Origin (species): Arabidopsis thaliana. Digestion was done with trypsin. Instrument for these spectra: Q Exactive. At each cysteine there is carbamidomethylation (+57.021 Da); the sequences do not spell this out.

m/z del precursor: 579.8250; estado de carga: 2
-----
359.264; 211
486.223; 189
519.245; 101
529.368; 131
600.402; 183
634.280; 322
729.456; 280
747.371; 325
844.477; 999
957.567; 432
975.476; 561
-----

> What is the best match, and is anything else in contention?
- NSLDEAAVLVK (prob. 99%)

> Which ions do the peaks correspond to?
844.477: y8, 957.567: y9, 729.456: y7, 359.264: y3, 600.402: y6, 529.368: y5